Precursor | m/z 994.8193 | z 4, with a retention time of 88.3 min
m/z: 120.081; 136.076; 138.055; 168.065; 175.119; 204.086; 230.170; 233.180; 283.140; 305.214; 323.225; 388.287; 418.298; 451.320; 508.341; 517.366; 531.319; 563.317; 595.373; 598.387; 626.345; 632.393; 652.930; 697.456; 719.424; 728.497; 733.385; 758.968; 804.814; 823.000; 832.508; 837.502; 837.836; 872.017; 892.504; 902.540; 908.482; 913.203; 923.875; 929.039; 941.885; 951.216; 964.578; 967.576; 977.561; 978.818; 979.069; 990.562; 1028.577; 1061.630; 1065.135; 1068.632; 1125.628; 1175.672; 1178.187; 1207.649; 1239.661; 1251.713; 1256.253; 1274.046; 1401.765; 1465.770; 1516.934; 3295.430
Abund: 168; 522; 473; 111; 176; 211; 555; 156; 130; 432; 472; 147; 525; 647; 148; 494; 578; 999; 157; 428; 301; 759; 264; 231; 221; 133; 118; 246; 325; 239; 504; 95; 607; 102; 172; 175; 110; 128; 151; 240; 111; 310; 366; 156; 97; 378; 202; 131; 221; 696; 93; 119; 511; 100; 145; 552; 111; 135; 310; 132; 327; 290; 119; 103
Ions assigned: y1 = 451.320; y2 = 598.387; y3 = 697.456; y6 = 1028.577; y7 = 1125.628; y7++ = 563.317; y8 = 1239.661; y10 = 1465.770; y10++ = 733.385; y17+++ = 923.875; b1 = 418.298; b2 = 517.366; b3 = 632.393; b4 = 719.424; b5 = 832.508; b8 = 1207.649; b11++ = 892.504; b13++ = 990.562; b14+++ = 804.814; b15++ = 1256.253; b15+++ = 837.836; b17+++ = 913.203; b18+++ = 951.216; y6-CH4SO = 964.578; y7-CH4SO = 1061.630; y7-CH4SO++ = 531.319; y8-CH4SO = 1175.672; y10-CH4SO = 1401.765; b6-H2O = 977.561; precursor-CH4SO++++ = 978.818; int(PVK(tmtpro)V) = 728.497; immonium F = 120.081; immonium Y = 136.076; tag ion = 305.214; precursor-CH4SO++++ M+1 = 979.069
Peptide: (tmtpro)-LVN(deam)SLYPDGSK(tmtpro)PVK(tmtpro)VPENPPSM(ox)VFK(tmtpro)
Reliability: 75%
Lower-ranked matches: (tmtpro)-LVN(deam)SLYPDGSK(tmtpro)PVK(tmtpro)VPENPP(ox)SMVFK(tmtpro) (25%)
Protein match: Transgelin (TAGLN, Q01995) | Protein positions: 65-89 | Species: Homo sapiens | Measured neutral mass: 3975.248 Da

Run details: Taxonomy: Homo sapiens. Protease for the digest: trypsin. Acquisition details: instrument Orbitrap Exploris 480, fragmentation HCD.